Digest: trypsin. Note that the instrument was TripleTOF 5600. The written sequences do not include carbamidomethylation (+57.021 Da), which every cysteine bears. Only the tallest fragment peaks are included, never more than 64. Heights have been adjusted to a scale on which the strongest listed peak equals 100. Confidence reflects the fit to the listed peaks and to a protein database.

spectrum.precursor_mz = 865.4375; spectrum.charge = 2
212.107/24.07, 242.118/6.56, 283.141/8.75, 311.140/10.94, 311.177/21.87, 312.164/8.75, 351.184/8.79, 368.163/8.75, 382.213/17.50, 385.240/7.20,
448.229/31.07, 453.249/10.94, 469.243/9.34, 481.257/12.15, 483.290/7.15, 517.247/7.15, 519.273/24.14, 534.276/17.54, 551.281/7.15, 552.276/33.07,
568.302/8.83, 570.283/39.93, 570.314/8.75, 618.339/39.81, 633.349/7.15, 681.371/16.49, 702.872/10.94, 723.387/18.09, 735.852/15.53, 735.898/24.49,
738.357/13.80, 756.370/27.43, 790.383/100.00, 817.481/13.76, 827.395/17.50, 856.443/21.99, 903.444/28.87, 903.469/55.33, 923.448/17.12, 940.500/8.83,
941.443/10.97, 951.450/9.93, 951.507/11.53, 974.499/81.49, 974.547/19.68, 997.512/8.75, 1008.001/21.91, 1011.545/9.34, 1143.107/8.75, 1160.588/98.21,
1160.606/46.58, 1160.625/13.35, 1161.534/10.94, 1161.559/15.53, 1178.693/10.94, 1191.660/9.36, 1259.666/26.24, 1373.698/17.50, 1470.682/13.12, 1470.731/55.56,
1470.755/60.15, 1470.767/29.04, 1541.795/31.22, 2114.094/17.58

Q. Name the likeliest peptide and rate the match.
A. TSAPNVWALGDVASWR, 99%

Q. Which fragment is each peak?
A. 448.23 -> y3; 519.27 -> y4; 618.34 -> y5; 790.38 -> y7; 903.47 -> y8; 974.50 -> y9; 1160.59 -> y10; 1259.67 -> y11; 1373.70 -> y12; 1470.76 -> y13; 1541.80 -> y14; 570.28 -> b6; 756.37 -> b7; 827.40 -> b8; 940.50 -> b9; 997.51 -> b10; 242.12 -> b3-H2O; 552.28 -> b6-H2O; 738.36 -> b7-H2O; 923.45 -> b9-NH3; 856.44 -> prec-H2O^2; 283.14 -> internal APN; 681.37 -> internal PNVWAL

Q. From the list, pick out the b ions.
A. b6, b7, b8, b9 and b10.

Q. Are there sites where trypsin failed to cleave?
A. Count: 0.